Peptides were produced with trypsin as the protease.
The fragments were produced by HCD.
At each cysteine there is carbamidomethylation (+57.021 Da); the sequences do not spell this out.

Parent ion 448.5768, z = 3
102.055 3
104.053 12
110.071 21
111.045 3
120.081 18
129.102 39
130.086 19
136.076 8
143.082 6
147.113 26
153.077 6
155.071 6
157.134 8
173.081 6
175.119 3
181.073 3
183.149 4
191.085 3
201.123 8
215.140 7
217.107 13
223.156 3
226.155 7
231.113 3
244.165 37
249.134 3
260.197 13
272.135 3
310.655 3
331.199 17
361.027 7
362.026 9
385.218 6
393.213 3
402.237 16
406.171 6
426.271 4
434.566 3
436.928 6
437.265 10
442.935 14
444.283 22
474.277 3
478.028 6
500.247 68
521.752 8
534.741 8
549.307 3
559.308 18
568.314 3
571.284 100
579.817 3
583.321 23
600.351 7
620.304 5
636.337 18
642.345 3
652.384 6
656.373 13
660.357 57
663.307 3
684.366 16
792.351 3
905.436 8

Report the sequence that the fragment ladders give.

The 3+ precursor at m/z 448.5768 corresponds to a neutral mass of 1342.709 Da.

y ladder from the C-terminus, baseline water + proton = 19.018:
y1 147.113: +128.095 = K
y2 244.165: +97.052 = P
y3 331.199: +87.034 = S
y4 444.283: +113.084 = L/I
y5 559.308: +115.025 = D
y6 660.357: +101.049 = T
Delta (MH+ - last y): 683.36 = a stretch of undetermined residues

b ladder as read from the N-terminus, with a proton (1.007) as the base:
b2 272.135: +271.128 = a gap that may be D + R (this step gives no order)
b3 385.218: +113.083 = L/I
b4 500.247: +115.029 = D
b5 571.284: +71.037 = A
b6 684.366: +113.082 = L/I

What the steps support is <gap 271.128>LDALTDLSPK; they leave the rest open. Each L may be isoleucine.

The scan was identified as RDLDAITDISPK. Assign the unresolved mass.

- RD: calculated 271.128, observed 271.128
Whole peptide: calculated 1342.709 Da, measured 1342.709.

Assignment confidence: 0.99
Ions assigned:
- 147.113: y1
- 244.165: y2
- 331.199: y3
- 444.283: y4
- 559.308: y5
- 660.357: y6
- 272.135: b2
- 385.218: b3
- 500.247: b4
- 571.284: b5
- 684.366: b6
- 393.213: b7++
- 129.102: y1-H2O
- 130.086: y1-NH3
- 226.155: y2-H2O
- 426.271: y4-H2O
- 642.345: y6-H2O
- 656.373: a6
- 201.123: internal IS
- 215.140: internal IT